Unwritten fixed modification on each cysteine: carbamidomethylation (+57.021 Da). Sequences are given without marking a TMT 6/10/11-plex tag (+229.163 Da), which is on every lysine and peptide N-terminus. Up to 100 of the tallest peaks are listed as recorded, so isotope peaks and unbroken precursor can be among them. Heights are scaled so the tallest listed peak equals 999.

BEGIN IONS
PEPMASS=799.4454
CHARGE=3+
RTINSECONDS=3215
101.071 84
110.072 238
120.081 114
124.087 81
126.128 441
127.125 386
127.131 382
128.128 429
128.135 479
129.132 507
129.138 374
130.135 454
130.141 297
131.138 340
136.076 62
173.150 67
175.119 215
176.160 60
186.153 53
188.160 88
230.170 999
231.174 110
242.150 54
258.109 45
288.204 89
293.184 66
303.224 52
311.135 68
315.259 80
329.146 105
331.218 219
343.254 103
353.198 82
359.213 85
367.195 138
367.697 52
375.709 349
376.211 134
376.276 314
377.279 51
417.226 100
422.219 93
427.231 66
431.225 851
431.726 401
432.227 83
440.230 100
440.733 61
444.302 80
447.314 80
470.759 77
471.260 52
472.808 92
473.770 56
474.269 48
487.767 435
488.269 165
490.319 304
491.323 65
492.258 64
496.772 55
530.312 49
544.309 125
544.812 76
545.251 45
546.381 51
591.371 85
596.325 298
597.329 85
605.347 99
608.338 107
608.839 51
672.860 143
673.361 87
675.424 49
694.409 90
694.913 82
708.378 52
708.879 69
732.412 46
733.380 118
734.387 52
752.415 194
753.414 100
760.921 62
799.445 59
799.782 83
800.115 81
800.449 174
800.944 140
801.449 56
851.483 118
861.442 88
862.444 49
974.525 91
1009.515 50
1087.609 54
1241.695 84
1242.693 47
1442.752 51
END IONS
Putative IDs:
#1 TIFW[Oxidation]TDSQLDRIEVAK - possible
Observed mass: 2395.314 Da
Explained peaks: 376.276 (y1) | 447.314 (y2) | 546.381 (y3) | 675.424 (y4) | 472.808 (y6²⁺) | 694.409 (y10²⁺) | 331.218 (b1) | 444.302 (b2) | 591.371 (b3) | 1009.515 (b6) | 303.224 (a1) | 799.445 (precursor³⁺) | 101.071 (imm Q) | 120.081 (imm F) | 230.170 (whole tag) | 126.128 (reporter) | 127.125 (reporter) | 127.131 (reporter) | 128.128 (reporter) | 128.135 (reporter) | 129.132 (reporter) | 129.138 (reporter) | 130.135 (reporter) | 130.141 (reporter) | 131.138 (reporter) | 231.174 (whole tag iso1) | 377.279 (y1 iso1) | 694.913 (y10²⁺ iso1) | 799.782 (precursor³⁺ iso1) | 800.115 (precursor³⁺ iso2) | 800.449 (precursor³⁺ iso3)

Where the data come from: Organism: Mus musculus. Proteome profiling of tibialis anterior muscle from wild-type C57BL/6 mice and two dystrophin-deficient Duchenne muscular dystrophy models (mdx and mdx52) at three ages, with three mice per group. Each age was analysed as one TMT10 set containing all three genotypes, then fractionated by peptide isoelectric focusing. Sample details: strain: C57BL/6 background; material: tibialis anterior muscle; health: mixed: healthy and Duchenne muscular dystrophy models; time: 16 weeks of age; multiplexed genotypes: wild type, mdx, mdx52 (3 mice each); fraction: IEF fraction 49. The peptides come from proteins digested with trypsin. Fragmentation was carried out by HCD, with Q Exactive as the instrument.